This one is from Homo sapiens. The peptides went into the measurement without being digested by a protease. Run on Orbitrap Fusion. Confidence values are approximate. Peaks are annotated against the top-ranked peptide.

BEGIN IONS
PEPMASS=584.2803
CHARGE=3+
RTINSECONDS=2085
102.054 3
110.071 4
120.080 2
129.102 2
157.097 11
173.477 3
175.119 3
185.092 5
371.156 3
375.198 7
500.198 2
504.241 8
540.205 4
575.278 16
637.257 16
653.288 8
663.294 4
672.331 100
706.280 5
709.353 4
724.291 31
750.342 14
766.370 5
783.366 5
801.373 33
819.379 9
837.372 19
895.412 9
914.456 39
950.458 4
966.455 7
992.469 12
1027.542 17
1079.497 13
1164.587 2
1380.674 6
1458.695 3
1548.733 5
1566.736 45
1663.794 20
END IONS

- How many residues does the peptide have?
  It contains 16 residues.

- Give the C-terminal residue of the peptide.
  Arginine (R)

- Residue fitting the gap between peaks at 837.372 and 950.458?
  A difference of 113.086 is observed; it matches leucine or isoleucine (L/I), residue mass 113.084.

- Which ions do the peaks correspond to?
  175.119	y1
375.198	y3
504.241	y4
575.278	y5
672.331	y6
801.373	y7
914.456	y8
1027.542	y9
1380.674	y12
1566.736	y14
1663.794	y15
185.092	b2
371.156	b4
724.291	b7
837.372	b8
950.458	b9
1079.497	b10
783.366	y7-H2O
1548.733	y14-H2O
706.280	b7-H2O
157.097	a2
500.198	PGESE internal
637.257	PGESEH internal
102.054	immonium E
110.071	immonium H

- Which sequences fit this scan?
  SPGESEHLLEPAEAER
Posterior probability: 99%